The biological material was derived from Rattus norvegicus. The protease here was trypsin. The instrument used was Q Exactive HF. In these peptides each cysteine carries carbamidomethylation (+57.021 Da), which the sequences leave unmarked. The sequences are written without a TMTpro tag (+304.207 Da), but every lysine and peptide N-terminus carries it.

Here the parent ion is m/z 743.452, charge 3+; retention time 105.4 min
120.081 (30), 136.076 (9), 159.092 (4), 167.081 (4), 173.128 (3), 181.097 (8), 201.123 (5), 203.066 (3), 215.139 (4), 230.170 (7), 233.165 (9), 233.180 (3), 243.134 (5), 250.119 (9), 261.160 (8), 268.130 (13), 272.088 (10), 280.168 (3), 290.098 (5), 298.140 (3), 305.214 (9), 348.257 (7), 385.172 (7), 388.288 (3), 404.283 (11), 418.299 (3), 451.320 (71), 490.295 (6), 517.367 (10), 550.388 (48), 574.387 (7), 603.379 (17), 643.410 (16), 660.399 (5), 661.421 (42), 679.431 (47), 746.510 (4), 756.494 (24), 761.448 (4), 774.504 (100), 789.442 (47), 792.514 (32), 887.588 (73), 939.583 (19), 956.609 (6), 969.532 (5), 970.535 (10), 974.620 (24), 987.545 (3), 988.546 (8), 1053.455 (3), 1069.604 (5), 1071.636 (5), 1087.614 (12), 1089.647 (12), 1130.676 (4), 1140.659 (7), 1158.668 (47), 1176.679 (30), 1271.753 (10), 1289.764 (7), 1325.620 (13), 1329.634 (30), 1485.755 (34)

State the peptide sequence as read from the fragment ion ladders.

With m/z 743.452 and charge 3+, the precursor has a neutral mass of 2227.334 Da.

y ions read from the C-terminal end; the starting point is water plus a proton (19.018):
y1 451.320: +432.302 = K(+304.21)
y2 550.388: +99.068 = V
y3 679.431: +129.043 = E
y4 792.514: +113.083 = L/I
y5 939.583: +147.069 = F
Taking the last y ion from MH+ leaves 1288.76 = a gap, not read here

The b series goes from the N-terminus, and its starting value is a proton (1.007):
b1 404.283: +403.276 = V with the terminal +304.21
b2 517.367: +113.084 = L/I
b3 574.387: +57.020 = G
b4 661.421: +87.034 = S
b5 774.504: +113.083 = L/I
b6 887.588: +113.084 = L/I
b7 974.620: +87.032 = S
b8 1089.647: +115.027 = D
b9 1176.679: +87.032 = S
b10 1289.764: +113.085 = L/I

The peptide that matches is VLGSLLSDSLFLEVK, with a calculated mass of 2227.332 Da. Note that the steps do not separate L from I.

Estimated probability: 99%
Assignments: imm. F = 120.08, SL-CO internal = 173.13, SL internal = 201.12, SD internal = 203.07, LE-CO internal = 215.14, LF-CO internal = 233.17, LE internal = 243.13, LF internal = 261.16, SDS-H2O internal = 272.09, SDS internal = 290.10, cleaved tag = 305.21, b1 = 404.28, y1 = 451.32, b2 = 517.37, y2 = 550.39, b3 = 574.39, b4-H2O = 643.41, b4 = 661.42, y3 = 679.43, a5 = 746.51, b5-H2O = 756.49, b5 = 774.50, y4 = 792.51, b6 = 887.59, y5 = 939.58, b7-H2O = 956.61, b7 = 974.62, b8-H2O = 1071.64, b8 = 1089.65, b9-H2O = 1158.67, b9 = 1176.68, b10-H2O = 1271.75, b10 = 1289.76